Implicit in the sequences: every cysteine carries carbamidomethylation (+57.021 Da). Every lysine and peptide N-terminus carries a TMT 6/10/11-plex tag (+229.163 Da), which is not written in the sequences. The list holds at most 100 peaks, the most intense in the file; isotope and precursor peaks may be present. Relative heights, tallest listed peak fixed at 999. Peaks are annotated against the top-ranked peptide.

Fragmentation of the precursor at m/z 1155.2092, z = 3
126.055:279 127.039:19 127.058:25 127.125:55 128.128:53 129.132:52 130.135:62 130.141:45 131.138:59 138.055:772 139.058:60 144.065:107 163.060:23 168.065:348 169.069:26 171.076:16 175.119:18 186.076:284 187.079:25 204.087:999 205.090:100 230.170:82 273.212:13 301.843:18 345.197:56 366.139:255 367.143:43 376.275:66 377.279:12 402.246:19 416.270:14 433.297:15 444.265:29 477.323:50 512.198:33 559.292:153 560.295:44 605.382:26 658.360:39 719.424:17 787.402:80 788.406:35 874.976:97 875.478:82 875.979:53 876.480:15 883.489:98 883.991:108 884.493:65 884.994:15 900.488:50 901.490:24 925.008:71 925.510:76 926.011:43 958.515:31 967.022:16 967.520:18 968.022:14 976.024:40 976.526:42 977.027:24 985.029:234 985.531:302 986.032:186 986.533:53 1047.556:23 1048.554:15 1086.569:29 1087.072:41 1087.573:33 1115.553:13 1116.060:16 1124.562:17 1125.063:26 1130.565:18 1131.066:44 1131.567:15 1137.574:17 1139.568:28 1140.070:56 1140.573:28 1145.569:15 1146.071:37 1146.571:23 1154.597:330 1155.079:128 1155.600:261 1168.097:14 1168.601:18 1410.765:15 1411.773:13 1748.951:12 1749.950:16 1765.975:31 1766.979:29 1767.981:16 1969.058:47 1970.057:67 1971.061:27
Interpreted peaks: HexNAc at 204.087; HexNAc fragment at 138.055; HexNAc-2H2O at 168.065; Y1++ M+1 at 985.531; HexNAc-H2O at 186.076; HexHexNAc at 366.139; Y1++ at 985.029; Y1++ M+2 at 986.032; b3 at 559.292; Y0++ M+1 at 883.991; HexNAc fragment at 144.065; HexNAc M+1 at 205.090; Y0++ at 883.489; tag ion at 230.170; b5 at 787.402; Y1 M+1 at 1970.057; y1 at 376.275; Y0++ M+2 at 884.493; reporter at 130.135; HexNAc fragment M+1 at 139.058; reporter at 131.138; b1 at 345.197; reporter at 127.125; reporter at 128.128; Y1++ M+3 at 986.533; reporter at 129.132; y2 at 477.323; b6 at 900.488; Y1 at 1969.058; reporter at 130.141; b3 M+1 at 560.295; HexHexNAc M+1 at 367.143; Y2++ M+1 at 1087.072; b4 at 658.360; b5 M+1 at 788.406; Y2++ M+2 at 1087.573; HexHexNAcFuc at 512.198; Y0 at 1765.975; Y0 M+1 at 1766.979; b2 at 444.265; Y2++ at 1086.569; Y1 M+2 at 1971.061; HexNAc-2H2O M+1 at 169.069; y3 at 605.382; HexNAc-H2O M+1 at 187.079; b6 M+1 at 901.490; b7 at 1047.556; y4 at 719.424; Y0 M+2 at 1767.981; b7 M+1 at 1048.554; Y0++ M+3 at 884.994; a2 at 416.270; y1 M+1 at 377.279
Putative peptide: DVDVELFNQTK, glycosylated (about 1696 Da of glycan, composition uncertain), taking the precursor as the M+2 isotope peak
How sure: highly likely, 90%
Neutral mass: 3462.606 Da

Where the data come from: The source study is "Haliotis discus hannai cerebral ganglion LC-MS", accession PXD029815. The sample analysed here came from Haliotis discus hannai. Sample details: run type: fraction series; material: cerebral ganglion; time of day: 00:00 (group D) and 12:00 (group L) mixed in TMT set. Proteins were cut into peptides with trypsin. Instrument: LTQ FT; fragmentation: HCD.